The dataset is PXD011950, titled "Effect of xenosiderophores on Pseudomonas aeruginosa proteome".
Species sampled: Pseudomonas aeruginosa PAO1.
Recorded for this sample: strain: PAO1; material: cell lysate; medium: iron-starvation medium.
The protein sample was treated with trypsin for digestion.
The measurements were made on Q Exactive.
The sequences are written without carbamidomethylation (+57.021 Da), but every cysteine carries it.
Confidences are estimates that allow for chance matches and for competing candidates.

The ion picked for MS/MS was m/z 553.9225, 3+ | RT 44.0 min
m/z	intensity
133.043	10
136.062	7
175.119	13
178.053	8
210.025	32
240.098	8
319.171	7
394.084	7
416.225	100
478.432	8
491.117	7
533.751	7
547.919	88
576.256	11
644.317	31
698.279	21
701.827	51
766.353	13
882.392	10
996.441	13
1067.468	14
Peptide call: QEDGERLANACPSGR [0.99]
Modified residues: only the fixed ones | Theoretical neutral mass: 1658.7431 Da | Explained intensity: 85% | Bond coverage: 7 of 14 | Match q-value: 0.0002 | Protein match: Probable short chain dehydrogenase (PA3330, Q9HYR5) | Protein positions: 46-60 | Taxon: Pseudomonas aeruginosa
Ions assigned:
immonium C(cam): 133.043
y1: 175.119
b2-H2O: 240.098
y3: 319.171
y4: 416.225
b10-H2O²⁺: 533.751
precursor-H2O³⁺: 547.919
y5: 576.256
y12²⁺: 644.317
b6-NH3: 698.279
y13²⁺: 701.827
y14²⁺: 766.353
b8-NH3: 882.392
b9-NH3: 996.441
b10-NH3: 1067.468